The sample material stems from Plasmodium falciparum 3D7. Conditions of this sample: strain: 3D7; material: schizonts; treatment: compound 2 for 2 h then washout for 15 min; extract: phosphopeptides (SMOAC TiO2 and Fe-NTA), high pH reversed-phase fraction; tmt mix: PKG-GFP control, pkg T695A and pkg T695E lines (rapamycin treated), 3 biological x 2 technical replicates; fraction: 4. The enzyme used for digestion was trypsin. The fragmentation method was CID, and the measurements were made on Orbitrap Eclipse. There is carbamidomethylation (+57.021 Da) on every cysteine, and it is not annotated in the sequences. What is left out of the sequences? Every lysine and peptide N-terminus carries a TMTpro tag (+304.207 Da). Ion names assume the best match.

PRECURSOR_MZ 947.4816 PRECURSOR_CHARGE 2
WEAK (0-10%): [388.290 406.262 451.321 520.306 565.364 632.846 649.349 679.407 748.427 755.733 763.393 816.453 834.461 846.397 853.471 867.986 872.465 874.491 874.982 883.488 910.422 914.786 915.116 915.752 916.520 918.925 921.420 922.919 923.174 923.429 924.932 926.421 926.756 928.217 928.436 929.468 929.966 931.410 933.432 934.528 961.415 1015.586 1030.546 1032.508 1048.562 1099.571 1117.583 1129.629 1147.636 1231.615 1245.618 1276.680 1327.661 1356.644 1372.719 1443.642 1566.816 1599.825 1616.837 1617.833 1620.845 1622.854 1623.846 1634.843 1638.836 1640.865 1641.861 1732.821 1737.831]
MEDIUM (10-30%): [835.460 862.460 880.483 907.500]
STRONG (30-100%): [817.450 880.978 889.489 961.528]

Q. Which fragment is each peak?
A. 451.321 (y1+ +K), 565.364 (y2+ +N), 679.407 (y3+ +N), 933.432 (y5+ +SS[+79.9663]), 1032.508 (y6+ +V), 1245.618 (y8+ +NV), 406.262 (b1+ +T), 520.306 (b2+ +N), 649.349 (b3+ +E), 763.393 (b4+ +N), 862.460 (b5+ +V), 961.528 (b6+ +V), 1048.562 (b7+ +S), 1443.642 (b10+ +S[+79.9663]NN), 748.427 (y4-H3PO4+), 835.460 (y5-H3PO4+), 934.528 (y6-H3PO4+), 1147.636 (y8-H3PO4+), 1276.680 (y9-H3PO4+), 1356.644 (y9-H2O+), 1030.546 (b7-H2O+), 1117.583 (b8-H3PO4+), 1231.615 (b9-H3PO4+), 834.461 (a5+)

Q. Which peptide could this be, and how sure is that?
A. TNENVVSS[+79.9663]NNK - 99%

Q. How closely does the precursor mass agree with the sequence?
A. Since the calculated m/z is 947.4818, the error works out to -0.2 ppm.

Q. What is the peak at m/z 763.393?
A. m/z 763.393 represents b4+, namely the first 4 residues (TNEN), charge 1+.

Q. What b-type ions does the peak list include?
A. b1, b2, b3, b4, b5, b6, b7 and b10.

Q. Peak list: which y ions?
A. y1, y2, y3, y5, y6 and y8.